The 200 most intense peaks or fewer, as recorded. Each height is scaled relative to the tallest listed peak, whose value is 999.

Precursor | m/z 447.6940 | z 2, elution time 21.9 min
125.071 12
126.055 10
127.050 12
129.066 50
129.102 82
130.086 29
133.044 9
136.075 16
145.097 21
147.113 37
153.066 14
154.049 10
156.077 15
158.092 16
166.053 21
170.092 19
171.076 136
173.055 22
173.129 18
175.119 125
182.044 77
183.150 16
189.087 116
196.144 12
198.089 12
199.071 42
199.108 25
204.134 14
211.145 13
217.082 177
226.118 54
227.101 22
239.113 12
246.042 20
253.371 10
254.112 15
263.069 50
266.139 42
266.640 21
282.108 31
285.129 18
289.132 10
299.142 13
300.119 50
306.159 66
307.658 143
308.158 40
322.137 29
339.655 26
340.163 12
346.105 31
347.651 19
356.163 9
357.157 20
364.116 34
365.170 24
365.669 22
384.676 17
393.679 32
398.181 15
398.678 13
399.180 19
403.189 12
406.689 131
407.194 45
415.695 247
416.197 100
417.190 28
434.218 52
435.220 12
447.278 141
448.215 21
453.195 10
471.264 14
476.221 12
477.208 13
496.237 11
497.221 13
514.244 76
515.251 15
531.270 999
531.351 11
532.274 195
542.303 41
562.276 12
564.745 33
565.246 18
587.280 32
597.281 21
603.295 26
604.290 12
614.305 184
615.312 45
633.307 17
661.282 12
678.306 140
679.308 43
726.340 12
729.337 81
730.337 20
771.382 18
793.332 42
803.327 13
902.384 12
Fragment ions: 175.119 (y1) | 306.159 (y2) | 434.218 (y3) | 531.270 (y4) | 266.139 (y4^2) | 678.306 (y5) | 339.655 (y5^2) | 793.332 (y6) | 217.082 (b2) | 364.116 (b3) | 158.092 (y1-NH3) | 289.132 (y2-NH3) | 417.190 (y3-NH3) | 514.244 (y4-NH3) | 614.305 (y5-CH4SO) | 661.282 (y5-NH3) | 307.658 (y5-CH4SO^2) | 729.337 (y6-CH4SO) | 199.071 (b2-H2O) | 300.119 (b3-CH4SO) | 346.105 (b3-H2O) | 189.087 (a2) | 415.695 (precursor-CH4SO^2) | 226.118 (int PQ) | 263.069 (int DM(+15.99)) | 357.157 (int PQM) | 266.640 (y4^2 iso1) | 308.158 (y5-CH4SO^2 iso1) | 416.197 (precursor-CH4SO^2 iso1) | 435.220 (y3 iso1) | 515.251 (y4-NH3 iso1) | 532.274 (y4 iso1) | 615.312 (y5-CH4SO iso1) | 679.308 (y5 iso1) | 730.337 (y6-CH4SO iso1)
Top hit: TDM(+15.99)PQMR - 0.99
Share of listed intensity explained: 66% | Bonds covered: 6 of 6 | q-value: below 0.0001 | Protein match: Fibrinogen alpha chain (FGA, P02671) | Protein positions: 252-258 | Termini: one end was not made by the enzyme | Residues whose order the peaks leave open: none

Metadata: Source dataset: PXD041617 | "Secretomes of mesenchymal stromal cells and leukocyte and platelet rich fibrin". Origin (species): Homo sapiens. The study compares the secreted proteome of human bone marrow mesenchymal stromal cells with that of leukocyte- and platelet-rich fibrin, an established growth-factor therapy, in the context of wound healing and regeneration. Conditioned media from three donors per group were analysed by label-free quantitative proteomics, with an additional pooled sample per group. Experimental condition: material: L-PRF conditioned medium; extract: conditioned medium, 3 kDa ultrafiltration. The proteins had been digested by trypsin. Instrument: LTQ Orbitrap Elite; fragmentation: HCD.